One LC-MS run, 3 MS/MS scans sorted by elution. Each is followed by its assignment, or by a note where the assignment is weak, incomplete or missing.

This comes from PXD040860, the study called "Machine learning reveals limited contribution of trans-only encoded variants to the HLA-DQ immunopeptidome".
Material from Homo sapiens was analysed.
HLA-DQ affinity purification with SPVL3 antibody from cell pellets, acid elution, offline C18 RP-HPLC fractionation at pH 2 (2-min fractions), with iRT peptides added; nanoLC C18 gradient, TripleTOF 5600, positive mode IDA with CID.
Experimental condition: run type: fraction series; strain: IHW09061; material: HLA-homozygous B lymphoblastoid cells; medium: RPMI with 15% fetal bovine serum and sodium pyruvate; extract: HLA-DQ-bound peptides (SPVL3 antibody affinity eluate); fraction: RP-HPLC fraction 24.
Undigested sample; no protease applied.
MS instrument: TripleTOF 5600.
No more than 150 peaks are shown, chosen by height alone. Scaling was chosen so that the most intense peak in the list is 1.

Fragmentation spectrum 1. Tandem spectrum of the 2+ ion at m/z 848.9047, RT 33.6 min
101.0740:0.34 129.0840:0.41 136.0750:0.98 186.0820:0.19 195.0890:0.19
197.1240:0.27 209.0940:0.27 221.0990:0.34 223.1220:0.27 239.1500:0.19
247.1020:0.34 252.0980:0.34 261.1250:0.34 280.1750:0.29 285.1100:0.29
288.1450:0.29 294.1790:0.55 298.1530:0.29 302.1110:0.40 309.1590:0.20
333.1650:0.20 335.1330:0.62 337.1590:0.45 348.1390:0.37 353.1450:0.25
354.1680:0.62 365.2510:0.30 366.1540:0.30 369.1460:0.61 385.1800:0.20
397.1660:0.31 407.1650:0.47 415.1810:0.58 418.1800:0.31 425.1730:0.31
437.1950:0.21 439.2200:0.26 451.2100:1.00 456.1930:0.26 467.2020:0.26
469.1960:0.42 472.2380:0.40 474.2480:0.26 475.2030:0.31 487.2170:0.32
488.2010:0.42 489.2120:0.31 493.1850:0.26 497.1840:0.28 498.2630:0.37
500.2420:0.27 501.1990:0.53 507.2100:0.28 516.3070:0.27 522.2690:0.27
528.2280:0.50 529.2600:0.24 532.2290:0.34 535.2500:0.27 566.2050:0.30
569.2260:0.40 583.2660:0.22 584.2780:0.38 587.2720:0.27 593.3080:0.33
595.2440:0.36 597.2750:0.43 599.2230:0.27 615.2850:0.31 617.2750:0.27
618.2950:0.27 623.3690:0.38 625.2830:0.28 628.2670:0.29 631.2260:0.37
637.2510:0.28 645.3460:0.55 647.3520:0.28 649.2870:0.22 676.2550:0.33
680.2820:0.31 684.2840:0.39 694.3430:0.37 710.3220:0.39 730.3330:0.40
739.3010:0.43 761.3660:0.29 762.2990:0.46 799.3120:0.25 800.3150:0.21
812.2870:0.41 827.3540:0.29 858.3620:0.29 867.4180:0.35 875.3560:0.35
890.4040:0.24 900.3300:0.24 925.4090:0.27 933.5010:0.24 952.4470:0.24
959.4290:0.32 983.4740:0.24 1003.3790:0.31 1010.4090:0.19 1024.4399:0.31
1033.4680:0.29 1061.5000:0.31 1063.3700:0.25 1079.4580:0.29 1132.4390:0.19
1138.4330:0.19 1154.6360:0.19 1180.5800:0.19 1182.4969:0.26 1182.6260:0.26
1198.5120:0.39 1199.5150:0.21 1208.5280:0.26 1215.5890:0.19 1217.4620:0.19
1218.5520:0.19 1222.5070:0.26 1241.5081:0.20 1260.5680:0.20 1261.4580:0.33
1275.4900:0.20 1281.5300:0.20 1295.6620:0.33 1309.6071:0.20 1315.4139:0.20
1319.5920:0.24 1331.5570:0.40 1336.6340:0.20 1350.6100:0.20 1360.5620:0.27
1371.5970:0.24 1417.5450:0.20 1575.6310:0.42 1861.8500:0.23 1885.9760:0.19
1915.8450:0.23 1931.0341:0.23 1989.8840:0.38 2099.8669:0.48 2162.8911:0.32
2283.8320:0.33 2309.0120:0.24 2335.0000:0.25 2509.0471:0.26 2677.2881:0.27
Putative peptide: not identified

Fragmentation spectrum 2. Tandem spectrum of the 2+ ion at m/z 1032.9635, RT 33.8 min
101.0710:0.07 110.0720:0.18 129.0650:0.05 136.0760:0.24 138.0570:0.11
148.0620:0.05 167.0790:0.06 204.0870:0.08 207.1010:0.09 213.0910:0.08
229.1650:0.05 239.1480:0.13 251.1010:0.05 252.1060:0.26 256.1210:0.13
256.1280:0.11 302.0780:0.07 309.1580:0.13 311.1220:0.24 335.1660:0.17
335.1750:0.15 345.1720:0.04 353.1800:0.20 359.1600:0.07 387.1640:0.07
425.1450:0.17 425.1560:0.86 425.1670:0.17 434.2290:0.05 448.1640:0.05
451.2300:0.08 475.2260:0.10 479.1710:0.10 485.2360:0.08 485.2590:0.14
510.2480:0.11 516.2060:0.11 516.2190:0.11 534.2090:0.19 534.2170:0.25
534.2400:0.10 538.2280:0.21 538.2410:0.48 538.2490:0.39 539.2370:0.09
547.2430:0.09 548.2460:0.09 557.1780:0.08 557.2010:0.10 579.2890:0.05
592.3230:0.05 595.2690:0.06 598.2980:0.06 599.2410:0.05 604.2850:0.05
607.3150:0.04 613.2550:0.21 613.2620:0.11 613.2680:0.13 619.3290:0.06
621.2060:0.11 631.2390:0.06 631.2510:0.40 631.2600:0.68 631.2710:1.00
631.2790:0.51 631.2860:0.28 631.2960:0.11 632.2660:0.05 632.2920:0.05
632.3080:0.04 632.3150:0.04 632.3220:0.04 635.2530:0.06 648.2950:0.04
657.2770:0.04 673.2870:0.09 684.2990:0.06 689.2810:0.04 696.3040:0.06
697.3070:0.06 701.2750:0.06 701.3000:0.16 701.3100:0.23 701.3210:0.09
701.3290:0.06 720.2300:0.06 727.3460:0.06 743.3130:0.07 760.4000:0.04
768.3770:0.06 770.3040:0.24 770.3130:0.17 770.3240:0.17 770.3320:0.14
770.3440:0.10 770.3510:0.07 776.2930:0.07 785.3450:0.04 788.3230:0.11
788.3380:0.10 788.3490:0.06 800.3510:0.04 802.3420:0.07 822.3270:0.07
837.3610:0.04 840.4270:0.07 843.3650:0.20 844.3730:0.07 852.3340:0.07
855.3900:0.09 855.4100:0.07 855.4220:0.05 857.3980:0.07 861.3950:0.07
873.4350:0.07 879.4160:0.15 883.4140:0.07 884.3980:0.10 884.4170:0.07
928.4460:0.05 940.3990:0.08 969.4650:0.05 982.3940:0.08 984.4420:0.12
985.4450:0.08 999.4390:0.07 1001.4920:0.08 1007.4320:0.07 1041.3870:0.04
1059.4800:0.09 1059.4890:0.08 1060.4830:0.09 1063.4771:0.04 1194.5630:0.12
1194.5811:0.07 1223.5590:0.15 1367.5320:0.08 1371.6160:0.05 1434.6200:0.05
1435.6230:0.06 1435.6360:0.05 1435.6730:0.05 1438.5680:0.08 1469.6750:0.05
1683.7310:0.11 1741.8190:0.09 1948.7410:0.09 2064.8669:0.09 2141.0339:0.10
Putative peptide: (+42.01)-MHNLYSITGYPDPPGTME
ID confidence: almost certain, 99%
Share of listed intensity explained: 28%
Backbone bonds with an ion: 10 of 17
Protein's organism: Homo sapiens
Marked peaks: 110.0720 = immonium H, 136.0760 = immonium Y, 148.0620 = y1, 256.1280 = internal-PGT, 311.1220 = b2, 353.1800 = internal-PPGT, 425.1560 = b3, 510.2480 = a4, 516.2060 = y5-18, 534.2170 = y5, 538.2410 = b4, 613.2680 = y6-18, 631.2790 = y6, 701.3100 = b5, 770.3320 = b6-18, 788.3380 = b6, 843.3650 = y8, 844.3730 = y8 isotope, 883.4140 = b7-18, 884.3980 = b7-17, 884.4170 = b7-18 isotope, 984.4420 = b8-18, 985.4450 = b8-18 isotope, 1059.4890 = b9, 1060.4830 = b9 isotope, 1434.6200 = b12, 1435.6230 = b12 isotope

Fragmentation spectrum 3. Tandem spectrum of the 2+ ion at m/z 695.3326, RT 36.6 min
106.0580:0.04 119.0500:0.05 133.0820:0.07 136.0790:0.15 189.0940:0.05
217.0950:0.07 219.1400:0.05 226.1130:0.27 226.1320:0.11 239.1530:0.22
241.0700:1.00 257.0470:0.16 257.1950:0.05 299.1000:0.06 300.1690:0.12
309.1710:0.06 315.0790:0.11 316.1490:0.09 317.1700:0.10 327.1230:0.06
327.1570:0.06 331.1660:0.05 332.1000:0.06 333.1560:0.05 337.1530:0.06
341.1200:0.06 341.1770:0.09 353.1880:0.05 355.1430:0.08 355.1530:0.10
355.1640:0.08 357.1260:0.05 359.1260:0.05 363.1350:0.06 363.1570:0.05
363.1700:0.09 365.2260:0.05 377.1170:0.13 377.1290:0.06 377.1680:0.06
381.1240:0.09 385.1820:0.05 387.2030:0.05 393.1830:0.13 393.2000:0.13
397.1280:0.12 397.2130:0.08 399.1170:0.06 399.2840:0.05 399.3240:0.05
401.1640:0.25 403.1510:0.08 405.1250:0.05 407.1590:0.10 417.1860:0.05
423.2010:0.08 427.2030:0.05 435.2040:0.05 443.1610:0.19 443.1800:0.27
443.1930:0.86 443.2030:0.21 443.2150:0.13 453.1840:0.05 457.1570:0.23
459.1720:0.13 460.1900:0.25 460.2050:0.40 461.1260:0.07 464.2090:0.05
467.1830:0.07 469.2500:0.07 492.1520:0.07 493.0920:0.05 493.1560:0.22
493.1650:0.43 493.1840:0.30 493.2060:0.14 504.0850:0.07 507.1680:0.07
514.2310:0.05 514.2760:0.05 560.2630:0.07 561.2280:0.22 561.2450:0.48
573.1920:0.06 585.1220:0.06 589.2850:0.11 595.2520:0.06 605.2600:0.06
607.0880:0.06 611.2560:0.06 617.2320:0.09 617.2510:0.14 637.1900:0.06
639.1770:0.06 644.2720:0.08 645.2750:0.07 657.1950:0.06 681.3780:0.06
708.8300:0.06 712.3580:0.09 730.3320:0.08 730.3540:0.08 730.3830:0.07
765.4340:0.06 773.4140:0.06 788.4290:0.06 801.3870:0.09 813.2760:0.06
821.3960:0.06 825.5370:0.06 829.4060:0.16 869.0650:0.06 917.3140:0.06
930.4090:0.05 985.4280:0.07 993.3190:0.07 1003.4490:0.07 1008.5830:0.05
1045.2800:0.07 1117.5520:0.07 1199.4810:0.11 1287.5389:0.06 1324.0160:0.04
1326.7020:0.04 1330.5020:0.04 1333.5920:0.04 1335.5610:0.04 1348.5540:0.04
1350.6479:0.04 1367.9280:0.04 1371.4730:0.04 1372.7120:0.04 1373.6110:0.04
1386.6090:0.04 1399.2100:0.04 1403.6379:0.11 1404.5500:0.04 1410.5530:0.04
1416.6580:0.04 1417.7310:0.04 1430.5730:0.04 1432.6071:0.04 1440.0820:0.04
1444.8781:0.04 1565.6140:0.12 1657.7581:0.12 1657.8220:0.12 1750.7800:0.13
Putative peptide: DLSDWLVTPQES
ID confidence: more likely than not, 80%
Marked peaks: 316.1490 = b3, 443.1800 = y4-17, 460.2050 = y4, 561.2450 = y5, 617.2510 = b5, 730.3320 = b6, 773.4140 = y7, 829.4060 = b7